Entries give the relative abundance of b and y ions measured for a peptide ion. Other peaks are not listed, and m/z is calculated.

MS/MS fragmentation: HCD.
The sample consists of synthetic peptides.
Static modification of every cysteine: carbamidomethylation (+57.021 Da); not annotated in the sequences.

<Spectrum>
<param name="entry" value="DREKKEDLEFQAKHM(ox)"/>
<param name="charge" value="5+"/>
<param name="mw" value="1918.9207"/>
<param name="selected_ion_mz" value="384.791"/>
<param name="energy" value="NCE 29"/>
<x>451.222 502.244 301.151 507.764 389.189 572.286 166.053 303.112 393.709 453.711 431.207 529.273 645.820 401.178 329.188 315.655 272.135 630.303 381.860 510.253 338.845 777.371 786.410 262.808 201.093 430.882</x>
<h>1.00 0.61 0.53 0.42 0.39 0.36 0.27 0.27 0.24 0.24 0.16 0.14 0.12 0.12 0.11 0.10 0.09 0.09 0.08 0.07 0.05 0.05 0.04 0.04 0.04 0.03</h>
<ion>"b7++" "y4" "b7+++" "b8++" "y6++" "b9++" "y1" "y2" "b6++" "y7++" "y3" "b4" "b10++" "b3" "b5++" "y5++" "b2" "y5" "b9+++" "y8++" "b8+++" "y6" "b6" "b6+++" "b3++" "b10+++"</ion>
</Spectrum>

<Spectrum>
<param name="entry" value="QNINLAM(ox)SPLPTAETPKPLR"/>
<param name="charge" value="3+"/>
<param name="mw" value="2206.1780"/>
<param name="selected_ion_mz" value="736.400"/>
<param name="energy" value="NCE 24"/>
<x>812.940 703.904 555.319 777.421 583.320 660.388 1109.631 470.236 610.404 869.482 801.392 356.193 926.503 888.424 711.451 385.256 840.494 243.109 175.119</x>
<h>1.00 0.64 0.58 0.53 0.40 0.38 0.30 0.26 0.22 0.22 0.17 0.17 0.14 0.14 0.12 0.11 0.09 0.08 0.06</h>
<ion>"y15++" "y13++" "y10++" "y14++" "b5" "y12++" "y10" "b4" "y5" "y16++" "b7" "b3" "y17++" "b8" "y6" "y3" "y7" "b2" "y1"</ion>
</Spectrum>

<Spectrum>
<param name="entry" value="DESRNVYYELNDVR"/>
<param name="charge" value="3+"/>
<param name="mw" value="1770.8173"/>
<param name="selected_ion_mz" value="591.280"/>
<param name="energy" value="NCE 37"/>
<x>274.187 701.321 616.341 864.385 908.447 602.253 745.384 503.257 175.119 1156.491 488.210 1027.448 389.214 1071.510 245.077 351.164 764.381 301.630 514.228</x>
<h>1.00 0.51 0.44 0.42 0.39 0.39 0.36 0.25 0.22 0.13 0.09 0.09 0.07 0.06 0.06 0.03 0.03 0.02 0.01</h>
<ion>"y2" "b6" "y5" "b7" "y7" "b5" "y6" "y4" "y1" "b9" "b4" "b8" "y3" "y8" "b2" "b6++" "y12++" "b5++" "b8++"</ion>
</Spectrum>

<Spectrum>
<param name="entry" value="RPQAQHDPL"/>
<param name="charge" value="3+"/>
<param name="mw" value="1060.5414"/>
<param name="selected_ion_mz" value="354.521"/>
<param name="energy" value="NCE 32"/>
<x>254.161 417.204 581.315 359.691 382.220 453.257 229.155 132.102 718.374 833.401 191.614</x>
<h>1.00 0.88 0.82 0.19 0.15 0.15 0.15 0.14 0.10 0.10 0.08</h>
<ion>"b2" "b7++" "b5" "b6++" "b3" "b4" "y2" "y1" "b6" "b7" "b3++"</ion>
</Spectrum>

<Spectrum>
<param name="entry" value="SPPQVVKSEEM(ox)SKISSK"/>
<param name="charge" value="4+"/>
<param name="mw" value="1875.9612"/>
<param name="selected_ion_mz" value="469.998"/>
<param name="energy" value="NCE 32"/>
<x>564.966 185.092 734.390 635.321 321.177 571.274 147.113 684.856 798.419 434.261 597.317 649.388 234.145 1141.541 532.615 796.423 509.272 463.237 398.715 562.356 925.466 410.203 1054.509 423.883 527.758 1269.635 282.145 489.929 381.185 456.906 846.945 217.634</x>
<h>1.00 0.34 0.26 0.21 0.21 0.17 0.16 0.16 0.14 0.11 0.11 0.10 0.10 0.07 0.05 0.04 0.04 0.04 0.04 0.03 0.03 0.03 0.02 0.02 0.02 0.01 0.01 0.01 0.01 0.01 0.01 0.01</h>
<ion>"y15+++" "b2" "y13++" "y11++" "y3" "y10++" "y1" "y12++" "y14++" "y4" "y16+++" "y6" "y2" "y10" "y14+++" "y7" "b5" "y8++" "y7++" "y5" "y8" "b4" "y9" "y11+++" "y9++" "y11" "b3" "y13+++" "y10+++" "y12+++" "y15++" "y4++"</ion>
</Spectrum>

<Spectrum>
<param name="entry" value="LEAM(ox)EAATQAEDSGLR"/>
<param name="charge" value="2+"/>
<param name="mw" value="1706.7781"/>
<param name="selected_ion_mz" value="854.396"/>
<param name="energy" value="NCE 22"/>
<x>976.469 733.333 1047.506 1118.544 747.363 875.422 732.323 661.286 1247.586 676.326 697.814 590.249 461.206 432.257 547.283 961.430 345.224 833.371 243.134 1465.659 1032.467 314.171 175.119 1394.622 797.854 1161.509 1276.536 1363.568 1533.674</x>
<h>1.00 0.92 0.86 0.58 0.52 0.48 0.42 0.38 0.35 0.28 0.26 0.26 0.22 0.21 0.21 0.19 0.14 0.13 0.13 0.13 0.12 0.12 0.12 0.11 0.09 0.09 0.08 0.05 0.05</h>
<ion>"y9" "y14++" "y10" "y11" "y7" "y8" "b7" "b6" "y12" "y6" "y13++" "b5" "b4" "y4" "y5" "b9" "y3" "b8" "b2" "y14" "b10" "b3" "y1" "y13" "y15++" "b11" "b12" "b13" "b15"</ion>
</Spectrum>